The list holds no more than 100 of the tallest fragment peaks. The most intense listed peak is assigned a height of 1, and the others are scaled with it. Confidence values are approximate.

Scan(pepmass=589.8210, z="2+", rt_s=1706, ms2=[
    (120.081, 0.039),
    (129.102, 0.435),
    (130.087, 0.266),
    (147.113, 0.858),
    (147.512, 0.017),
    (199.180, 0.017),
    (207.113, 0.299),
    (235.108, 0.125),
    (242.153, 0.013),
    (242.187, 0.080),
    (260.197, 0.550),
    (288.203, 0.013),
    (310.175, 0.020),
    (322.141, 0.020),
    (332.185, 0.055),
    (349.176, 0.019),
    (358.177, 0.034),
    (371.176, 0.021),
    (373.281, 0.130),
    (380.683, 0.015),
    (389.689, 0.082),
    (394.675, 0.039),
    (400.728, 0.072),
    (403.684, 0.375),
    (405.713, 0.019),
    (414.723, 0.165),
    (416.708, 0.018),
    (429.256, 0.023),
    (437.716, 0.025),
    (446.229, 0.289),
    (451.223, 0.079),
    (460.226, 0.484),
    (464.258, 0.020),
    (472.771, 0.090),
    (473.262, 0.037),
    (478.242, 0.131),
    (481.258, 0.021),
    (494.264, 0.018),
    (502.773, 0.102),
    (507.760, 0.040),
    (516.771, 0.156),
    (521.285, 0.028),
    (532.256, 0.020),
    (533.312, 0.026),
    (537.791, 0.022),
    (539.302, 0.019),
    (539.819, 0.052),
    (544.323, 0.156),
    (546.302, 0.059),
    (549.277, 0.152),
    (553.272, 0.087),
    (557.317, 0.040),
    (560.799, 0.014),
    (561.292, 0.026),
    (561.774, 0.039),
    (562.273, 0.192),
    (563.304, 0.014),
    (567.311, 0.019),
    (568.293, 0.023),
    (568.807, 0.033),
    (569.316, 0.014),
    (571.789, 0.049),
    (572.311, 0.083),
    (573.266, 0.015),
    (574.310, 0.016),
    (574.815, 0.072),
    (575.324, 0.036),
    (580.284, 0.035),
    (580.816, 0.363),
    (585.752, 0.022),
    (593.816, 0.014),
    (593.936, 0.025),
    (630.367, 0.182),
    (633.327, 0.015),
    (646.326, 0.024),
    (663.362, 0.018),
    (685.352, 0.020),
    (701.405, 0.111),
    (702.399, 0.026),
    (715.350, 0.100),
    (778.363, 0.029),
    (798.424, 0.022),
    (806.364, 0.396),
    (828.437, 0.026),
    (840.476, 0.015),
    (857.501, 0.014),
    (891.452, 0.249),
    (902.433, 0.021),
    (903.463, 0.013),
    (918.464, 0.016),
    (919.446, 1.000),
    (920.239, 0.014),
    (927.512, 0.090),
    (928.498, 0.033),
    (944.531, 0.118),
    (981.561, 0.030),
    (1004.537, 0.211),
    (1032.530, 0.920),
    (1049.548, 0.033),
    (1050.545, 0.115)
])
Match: SFSRAPC(cam)LLK (confidence 99%)
Molecular formula: C52H87N15O14S
Precursor mass error: -0.3 ppm
Share of listed intensity explained: 76%
Bond coverage: 9 of 9
Precursor neutral mass: 1177.627 Da
Peak labels:
120.081,F immonium
129.102,y1-H2O
130.087,y1-NH3
147.113,y1
207.113,a2
235.108,b2
242.187,y2-H2O
260.197,y2
322.141,b3
371.176,internal-PC(cam)L
373.281,y3
394.675,b7-H2O 2+
403.684,b7 2+
429.256,y7 2+
451.223,b8-H2O 2+
460.226,b8 2+
464.258,y8-NH3 2+
472.771,y8 2+
478.242,b4
507.760,b9-H2O 2+
516.771,b9 2+
521.285,a5
532.256,b5-NH3
533.312,y4
537.791,y9-NH3 2+
546.302,y9 2+
549.277,b5
580.816,parent-H2O 2+
630.367,y5
646.326,b6
701.405,y6
778.363,a7
806.364,b7
840.476,y7-NH3
857.501,y7
891.452,a8
919.446,b8
927.512,y8-NH3
944.531,y8
1004.537,a9
1032.530,b9

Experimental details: Conditions of this sample: run type: standard. Fragmentation mode: HCD. These are synthetic peptides, not a digest.